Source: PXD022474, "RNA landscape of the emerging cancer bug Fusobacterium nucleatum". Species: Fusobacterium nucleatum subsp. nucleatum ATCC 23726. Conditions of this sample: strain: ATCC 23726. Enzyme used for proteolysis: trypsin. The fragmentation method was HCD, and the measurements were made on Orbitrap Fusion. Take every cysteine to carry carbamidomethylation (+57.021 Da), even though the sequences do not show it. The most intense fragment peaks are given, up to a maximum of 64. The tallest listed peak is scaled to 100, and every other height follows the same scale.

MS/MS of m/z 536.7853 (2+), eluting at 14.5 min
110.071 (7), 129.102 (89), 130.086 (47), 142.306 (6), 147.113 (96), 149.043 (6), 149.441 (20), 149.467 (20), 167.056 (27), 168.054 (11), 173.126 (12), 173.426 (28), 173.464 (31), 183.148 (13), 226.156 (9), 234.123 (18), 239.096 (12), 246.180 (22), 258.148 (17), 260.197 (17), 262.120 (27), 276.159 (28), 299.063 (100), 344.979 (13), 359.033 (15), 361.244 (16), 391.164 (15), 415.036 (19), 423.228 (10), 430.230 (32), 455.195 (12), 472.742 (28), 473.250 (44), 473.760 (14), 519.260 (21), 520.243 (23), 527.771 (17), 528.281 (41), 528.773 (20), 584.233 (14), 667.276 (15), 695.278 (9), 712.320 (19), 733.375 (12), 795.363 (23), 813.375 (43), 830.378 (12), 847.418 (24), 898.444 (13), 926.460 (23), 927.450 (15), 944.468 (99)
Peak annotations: y8 (944.468) | y1 (147.113) | y1-H2O (129.102) | y1-NH3 (130.086) | b7 (813.375) | y8 2+ (472.742) | y7 (847.418) | b8 (926.460) | b7-H2O (795.363) | b6 (712.320) | y2 (260.197) | y3 (361.244) | y8-NH3 (927.450) | int PNNEE (584.233) | y6 (733.375) | b2 (226.156)
Leading candidate: KPNNEETIK (very strong, 99%)
Modified residues: none; Error: +0.0 ppm; Bonds covered: 6 of 8; Precursor neutral mass: 1071.556 Da